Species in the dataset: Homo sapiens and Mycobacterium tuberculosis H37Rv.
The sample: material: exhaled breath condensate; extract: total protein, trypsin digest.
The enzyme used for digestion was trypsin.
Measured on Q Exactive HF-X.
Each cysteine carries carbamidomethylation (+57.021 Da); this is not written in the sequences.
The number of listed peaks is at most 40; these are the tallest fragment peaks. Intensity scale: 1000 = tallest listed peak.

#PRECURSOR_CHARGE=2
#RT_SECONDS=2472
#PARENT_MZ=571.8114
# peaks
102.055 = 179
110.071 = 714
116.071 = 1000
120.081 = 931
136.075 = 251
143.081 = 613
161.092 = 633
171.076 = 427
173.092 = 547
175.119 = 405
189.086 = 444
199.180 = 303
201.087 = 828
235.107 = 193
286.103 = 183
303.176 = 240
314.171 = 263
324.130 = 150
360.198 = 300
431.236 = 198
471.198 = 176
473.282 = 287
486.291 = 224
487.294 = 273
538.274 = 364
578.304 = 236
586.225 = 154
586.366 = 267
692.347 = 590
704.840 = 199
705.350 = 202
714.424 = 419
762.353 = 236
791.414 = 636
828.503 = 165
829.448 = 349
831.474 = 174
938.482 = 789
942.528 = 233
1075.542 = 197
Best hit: AELDQLIANR, probability 0.99
Modified residues: none
Elemental formula: C48H83N15O17
Monoisotopic mass: 1141.6091 Da
Intensity explained: 27%
Bond coverage: 7 of 9
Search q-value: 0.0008
Protein match: Transcription elongation factor GreA (greA, P9WMT9)
Protein positions: 19-28
Taxon: Mycobacterium tuberculosis
Neutral mass: 1141.608 Da
Order not fixed by the main ion series: A1-E2, A8-N9
Ions assigned:
mz,ion
201.087,b2
173.092,a2
714.424,y6
175.119,y1
829.448,y7
360.198,y3
473.282,y4
586.366,y5
314.171,b3
942.528,y8
102.055,imm E